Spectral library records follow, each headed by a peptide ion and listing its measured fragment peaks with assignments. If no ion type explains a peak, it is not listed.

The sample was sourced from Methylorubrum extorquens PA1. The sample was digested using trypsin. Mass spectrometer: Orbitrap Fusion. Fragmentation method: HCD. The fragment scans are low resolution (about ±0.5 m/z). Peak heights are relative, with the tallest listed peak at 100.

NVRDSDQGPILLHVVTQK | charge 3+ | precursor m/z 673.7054
147.1	30	y1+
258.3	35	y2-NH3+
370.3	18	b3+
469.4	28	y8++
476.5	43	b9-H2O++
485.2	51	b9++ or b4+
541.7	22	b10++
574.5	46	y5+
575.4	23	y5+ isotope
598.4	22	b11++
603.1	41	y11++
668.1	100	parent-H2O+++
687.4	36	b6+
711.4	36	y6+
815.5	33	b7+
822.9	38	b15++
824.5	53	y7+
872.5	49	b8+
1195.7	21	b11+
1308.8	20	b12+
Confidence: very strong

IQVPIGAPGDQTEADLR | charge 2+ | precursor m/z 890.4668
225.0	16	b2-NH3+
242.0	100	b2+
288.2	23	y2+
341.2	16	b3+
420.3	9	b4-H2O+
551.4	12	b5+
580.5	9	a6+
661.4	5	b7-H2O+
679.5	8	b7+
704.6	5	y6+
720.7	64	y14++
770.2	37	y15++
832.5	5	y7+
833.6	6	b9+
1101.7	41	y10+
1229.6	16	y12+
1230.7	15	y12+ isotope
1439.8	13	y14+
Confidence: very strong